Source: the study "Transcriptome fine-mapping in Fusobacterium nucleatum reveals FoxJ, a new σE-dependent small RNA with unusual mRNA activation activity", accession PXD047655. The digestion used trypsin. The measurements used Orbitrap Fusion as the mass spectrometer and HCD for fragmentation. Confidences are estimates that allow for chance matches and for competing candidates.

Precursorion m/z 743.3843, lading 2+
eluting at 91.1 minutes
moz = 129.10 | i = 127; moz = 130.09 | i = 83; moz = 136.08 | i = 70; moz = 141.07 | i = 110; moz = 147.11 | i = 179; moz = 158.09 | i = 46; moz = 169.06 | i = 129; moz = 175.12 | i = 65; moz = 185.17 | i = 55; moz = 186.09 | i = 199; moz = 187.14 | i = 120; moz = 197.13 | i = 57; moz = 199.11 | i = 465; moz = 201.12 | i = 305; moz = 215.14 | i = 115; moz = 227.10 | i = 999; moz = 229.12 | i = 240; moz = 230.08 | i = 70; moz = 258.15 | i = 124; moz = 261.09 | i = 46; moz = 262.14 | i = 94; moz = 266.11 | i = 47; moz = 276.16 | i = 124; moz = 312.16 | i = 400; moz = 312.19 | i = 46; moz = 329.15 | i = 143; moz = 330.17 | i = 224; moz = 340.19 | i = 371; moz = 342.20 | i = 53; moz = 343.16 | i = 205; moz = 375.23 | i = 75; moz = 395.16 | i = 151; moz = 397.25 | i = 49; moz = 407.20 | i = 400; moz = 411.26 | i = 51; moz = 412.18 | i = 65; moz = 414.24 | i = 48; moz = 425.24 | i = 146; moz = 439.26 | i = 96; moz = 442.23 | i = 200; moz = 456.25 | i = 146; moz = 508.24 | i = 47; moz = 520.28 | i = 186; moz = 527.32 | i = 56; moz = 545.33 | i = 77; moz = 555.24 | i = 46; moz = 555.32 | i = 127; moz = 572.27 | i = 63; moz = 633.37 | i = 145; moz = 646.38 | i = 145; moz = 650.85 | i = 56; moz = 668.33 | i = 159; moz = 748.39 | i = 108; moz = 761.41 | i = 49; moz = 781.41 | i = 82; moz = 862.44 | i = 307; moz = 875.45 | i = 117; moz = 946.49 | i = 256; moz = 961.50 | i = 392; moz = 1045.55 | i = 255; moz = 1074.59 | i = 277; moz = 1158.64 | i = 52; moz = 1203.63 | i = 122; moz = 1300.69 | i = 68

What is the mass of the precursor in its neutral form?
1484.754 Da, which is the difference m/z − 1.00728 multiplied by 2.

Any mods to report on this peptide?
No, there is none to report.

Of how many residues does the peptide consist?
The peptide has 13 residues.

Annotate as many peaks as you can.
147.11 = y1 +K | 276.16 = y2 +E | 407.20 = y3 +M | 520.28 = y4 +I | 633.37 = y5 +L | 748.39 = y6 +D | 862.44 = y7 +N | 961.50 = y8 +V | 1074.59 = y9 +I | 1203.63 = y10 +E | 1300.69 = y11 +P | 650.85 = y11++ | 186.09 = b2 +AN | 412.18 = b4 +PE | 129.10 = y1-H2O | 130.09 = y1-NH3 | 258.15 = y2-H2O | 169.06 = b2-NH3 | 266.11 = b3-NH3 | 395.16 = b4-NH3 | 508.24 = b5-NH3 | 158.09 = a2 | 329.15 = internal VND | 340.19 = internal PEI | 342.20 = internal EIV | 343.16 = internal NDL | 439.26 = internal PEIV | 442.23 = internal IVND | 456.25 = internal EIVN | 668.33 = internal PEIVND

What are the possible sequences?
ANPEIVNDLIMEK [0.99]

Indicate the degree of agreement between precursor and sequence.
Calculated m/z 743.3845 implies an error of -0.3 ppm.

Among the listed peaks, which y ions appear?
y1, y2, y3, y4, y5, y6, y7, y8, y9, y10 and y11.

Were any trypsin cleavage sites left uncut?
No missed sites.

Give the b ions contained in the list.
b2 and b4.